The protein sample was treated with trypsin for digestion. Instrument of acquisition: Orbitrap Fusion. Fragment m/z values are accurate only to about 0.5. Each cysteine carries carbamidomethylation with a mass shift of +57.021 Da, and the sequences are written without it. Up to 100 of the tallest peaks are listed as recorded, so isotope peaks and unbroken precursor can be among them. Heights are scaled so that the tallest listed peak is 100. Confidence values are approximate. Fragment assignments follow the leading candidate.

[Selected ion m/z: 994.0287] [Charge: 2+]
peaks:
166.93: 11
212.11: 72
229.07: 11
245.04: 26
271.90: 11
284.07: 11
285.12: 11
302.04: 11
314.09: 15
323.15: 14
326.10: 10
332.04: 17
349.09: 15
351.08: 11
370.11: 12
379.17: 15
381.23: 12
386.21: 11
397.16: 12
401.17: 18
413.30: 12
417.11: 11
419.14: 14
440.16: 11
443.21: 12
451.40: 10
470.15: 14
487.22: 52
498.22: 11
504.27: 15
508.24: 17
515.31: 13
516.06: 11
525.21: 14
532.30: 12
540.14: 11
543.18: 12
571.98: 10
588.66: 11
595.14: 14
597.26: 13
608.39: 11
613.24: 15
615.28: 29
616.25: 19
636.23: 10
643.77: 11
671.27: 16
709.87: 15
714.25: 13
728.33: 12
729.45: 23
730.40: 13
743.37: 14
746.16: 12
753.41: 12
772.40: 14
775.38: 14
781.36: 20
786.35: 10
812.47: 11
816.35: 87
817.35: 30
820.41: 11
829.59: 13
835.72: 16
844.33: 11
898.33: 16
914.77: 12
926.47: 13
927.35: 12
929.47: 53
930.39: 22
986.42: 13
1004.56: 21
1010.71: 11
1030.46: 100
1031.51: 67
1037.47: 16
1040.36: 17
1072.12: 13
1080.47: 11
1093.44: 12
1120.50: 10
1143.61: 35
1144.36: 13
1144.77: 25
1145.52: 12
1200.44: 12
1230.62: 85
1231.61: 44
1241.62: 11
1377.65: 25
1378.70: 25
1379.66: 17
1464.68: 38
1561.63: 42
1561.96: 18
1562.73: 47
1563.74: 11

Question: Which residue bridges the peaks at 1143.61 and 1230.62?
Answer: With a residue mass of 87.03, serine (S) matches the gap of 87.01.

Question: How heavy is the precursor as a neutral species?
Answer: By the relation M = (m/z − 1.00728) × 2, M is 1986.043 Da.

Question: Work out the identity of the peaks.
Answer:
284.07	a3
386.21	y3
470.15	y4-NH3
487.22	y4
616.25	y5
729.45	y6 or a7
781.36	y14^2
816.35	y7
817.35	y7 iso1
844.33	b8
929.47	y8
930.39	y8 iso1
1030.46	y9
1031.51	y9 iso1
1143.61	y10
1230.62	y11
1231.61	y11 iso1
1241.62	b12-NH3
1377.65	y12
1378.70	y12 iso1
1464.68	y13
1561.63	y14

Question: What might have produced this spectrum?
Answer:
* LTPNPSFSLTISLETPNR (confidence 0.99)